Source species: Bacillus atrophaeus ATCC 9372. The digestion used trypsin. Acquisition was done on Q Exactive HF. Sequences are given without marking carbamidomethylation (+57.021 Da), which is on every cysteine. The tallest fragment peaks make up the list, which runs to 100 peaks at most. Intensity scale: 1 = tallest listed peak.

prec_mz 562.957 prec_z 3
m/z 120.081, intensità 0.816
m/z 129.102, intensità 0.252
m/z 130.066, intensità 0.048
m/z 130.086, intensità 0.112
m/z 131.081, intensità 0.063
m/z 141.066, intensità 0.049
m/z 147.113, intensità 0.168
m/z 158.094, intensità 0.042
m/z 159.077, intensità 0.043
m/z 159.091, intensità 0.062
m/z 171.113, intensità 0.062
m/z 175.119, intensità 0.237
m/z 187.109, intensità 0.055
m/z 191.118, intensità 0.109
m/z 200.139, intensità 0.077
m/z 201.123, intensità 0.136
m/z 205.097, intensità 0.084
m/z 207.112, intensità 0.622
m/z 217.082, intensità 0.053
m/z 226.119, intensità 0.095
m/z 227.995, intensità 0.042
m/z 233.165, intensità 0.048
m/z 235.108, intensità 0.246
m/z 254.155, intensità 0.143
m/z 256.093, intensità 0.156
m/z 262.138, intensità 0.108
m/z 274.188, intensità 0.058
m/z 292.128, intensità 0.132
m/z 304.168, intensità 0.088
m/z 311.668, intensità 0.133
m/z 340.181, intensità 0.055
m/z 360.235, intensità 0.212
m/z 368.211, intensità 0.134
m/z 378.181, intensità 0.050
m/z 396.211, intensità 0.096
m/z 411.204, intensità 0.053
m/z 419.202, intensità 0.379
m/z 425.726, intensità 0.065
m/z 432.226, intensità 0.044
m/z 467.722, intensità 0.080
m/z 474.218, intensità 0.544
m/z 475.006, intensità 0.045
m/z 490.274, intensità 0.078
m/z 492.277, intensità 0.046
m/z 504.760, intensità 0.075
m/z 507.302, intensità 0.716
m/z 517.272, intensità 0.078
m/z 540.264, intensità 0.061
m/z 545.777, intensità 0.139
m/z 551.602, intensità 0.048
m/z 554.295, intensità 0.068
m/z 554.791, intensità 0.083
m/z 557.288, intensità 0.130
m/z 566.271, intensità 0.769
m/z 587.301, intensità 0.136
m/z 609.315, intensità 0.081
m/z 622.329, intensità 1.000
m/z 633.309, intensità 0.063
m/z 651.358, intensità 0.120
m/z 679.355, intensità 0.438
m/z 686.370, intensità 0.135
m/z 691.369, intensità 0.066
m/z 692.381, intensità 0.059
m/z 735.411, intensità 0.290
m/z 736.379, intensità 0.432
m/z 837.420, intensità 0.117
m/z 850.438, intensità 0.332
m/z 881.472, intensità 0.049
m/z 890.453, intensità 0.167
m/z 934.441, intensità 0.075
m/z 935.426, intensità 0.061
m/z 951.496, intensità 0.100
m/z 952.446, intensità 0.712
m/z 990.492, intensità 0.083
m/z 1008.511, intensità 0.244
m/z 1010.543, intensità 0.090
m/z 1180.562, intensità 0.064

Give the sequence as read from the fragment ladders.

Precursor (3+) at m/z 562.957: neutral mass 1685.849 Da.

y series | from C-terminus | start H2O + H+ (19.018):
y1 175.119: +156.101 = R
y3 360.235: +185.116 = maybe G + K; order not shown
y4 507.302: +147.067 = F
y5 622.329: +115.027 = D
y6 735.411: +113.082 = L/I
y7 850.438: +115.027 = D
y8 951.496: +101.058 = T
y9 1008.511: +57.015 = G
Gap from the last y ion to MH+: 678.35 = unidentified residues

b-ion ladder, read starting at the N-terminus, from a single proton (1.007):
b? 419.202: +418.195 = unidentified residues
b? 566.271: +147.069 = F
b? 679.355: +113.084 = L/I
b? 736.379: +57.024 = G
b? 837.420: +101.041 = T
b? 952.446: +115.026 = D
b? 1180.562: +228.116 = maybe D + L/I, or E + V; order not shown

These singly charged ions give only part of the sequence: [gap 418.195]FLGTDLDF[gap 185.116]R. Mass does not tell L from I, so L stands for either.

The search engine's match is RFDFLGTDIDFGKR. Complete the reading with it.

418.195 Da is RFD, whose residues add up to 418.196.
185.116 Da is GK, whose residues add up to 185.116.
Calculated mass 1685.853 Da; observed 1685.849 Da.

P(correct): 99%
Peaks accounted for: 175.119: y1, 360.235: y3, 507.302: y4, 254.155: y4 2+, 622.329: y5, 311.668: y5 2+, 735.411: y6, 368.211: y6 2+, 850.438: y7, 425.726: y7 2+, 951.496: y8, 1008.511: y9, 504.760: y9 2+, 419.202: b3, 566.271: b4, 679.355: b5, 340.181: b5 2+, 736.379: b6, 837.420: b7, 952.446: b8, 1180.562: b10, 158.094: y1-NH3, 490.274: y4-NH3, 990.492: y9-H2O, 934.441: b8-H2O, 935.426: b8-NH3, 467.722: b8-H2O 2+, 651.358: a5, 557.288: prec-NH3 3+, 131.081: int. GT-CO, 141.066: int. GT-H2O, 159.077: int. GT, 171.113: int. LG, 205.097: int. FG, 217.082: int. TD, 120.081: immonium F
Likely also present: SFGFVIPDDK, charge 2, m/z 562.79; its peaks: 147.113: y1, 235.108: b2, 262.138: y2, 292.128: b3, 474.218: y4, 587.301: y5, 686.370: y6